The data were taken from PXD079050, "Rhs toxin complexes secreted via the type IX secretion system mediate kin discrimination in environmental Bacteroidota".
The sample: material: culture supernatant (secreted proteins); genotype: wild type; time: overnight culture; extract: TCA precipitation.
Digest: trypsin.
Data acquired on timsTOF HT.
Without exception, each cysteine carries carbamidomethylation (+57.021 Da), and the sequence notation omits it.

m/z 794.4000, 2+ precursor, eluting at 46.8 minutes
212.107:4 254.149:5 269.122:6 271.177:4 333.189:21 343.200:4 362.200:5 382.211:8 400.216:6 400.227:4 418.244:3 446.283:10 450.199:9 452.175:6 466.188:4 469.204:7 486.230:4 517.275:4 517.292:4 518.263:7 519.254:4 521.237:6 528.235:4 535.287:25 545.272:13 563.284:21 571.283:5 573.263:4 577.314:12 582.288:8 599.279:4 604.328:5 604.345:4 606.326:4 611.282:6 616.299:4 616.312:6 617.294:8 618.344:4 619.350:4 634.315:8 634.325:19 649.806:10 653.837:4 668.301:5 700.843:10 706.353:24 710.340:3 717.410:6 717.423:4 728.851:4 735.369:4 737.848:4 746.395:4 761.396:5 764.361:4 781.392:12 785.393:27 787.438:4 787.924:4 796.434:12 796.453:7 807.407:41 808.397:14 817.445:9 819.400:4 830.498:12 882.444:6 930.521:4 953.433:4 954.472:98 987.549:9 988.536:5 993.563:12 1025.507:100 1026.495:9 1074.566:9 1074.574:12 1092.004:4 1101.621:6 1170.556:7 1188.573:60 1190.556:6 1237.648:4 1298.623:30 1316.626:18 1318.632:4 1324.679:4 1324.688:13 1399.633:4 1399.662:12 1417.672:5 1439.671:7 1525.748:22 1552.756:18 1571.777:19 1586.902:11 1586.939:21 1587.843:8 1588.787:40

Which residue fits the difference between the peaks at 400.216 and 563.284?
The separation is 163.068, consistent with tyrosine (Y) at residue mass 163.063.

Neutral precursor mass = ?
From (m/z − 1.00728) × 2 we get 1586.785 Da.

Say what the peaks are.
1025.51 (y9); 954.47 (y8); 1188.57 (y10); 807.41 (y7); 1298.62 (y11-H2O); 785.39 (precursor-H2O++); 535.29 (a5); 706.35 (y6); 563.28 (b5); 333.19 (y3); 1316.63 (y11); 545.27 (b5-H2O); 577.31 (y5); 781.39 (b7); 1399.66 (y12-H2O); 700.84 (y12-NH3++); 649.81 (y11-H2O++); 450.20 (internal GTQY); 617.29 (b6-NH3); 382.21 (b4-H2O); 634.32 (b6); 1170.56 (y10-H2O); 882.44 (b8); 400.22 (b4); 616.31 (b6-H2O); 1417.67 (y12); 254.15 (b3-H2O); 606.33 (a6); 737.85 (y13++); 728.85 (y13-H2O++); 764.36 (b7-NH3)

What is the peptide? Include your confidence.
LGTQYAFTEMISAR
Estimated confidence: high
Probable co-eluting peptide: TYSYSGLAQTVVDGK/2 at m/z 794.90, with 618.34 (y6); 817.45 (y8); 930.52 (y9); 987.55 (y10); 1074.57 (y11); 1237.65 (y12); 1324.68 (y13)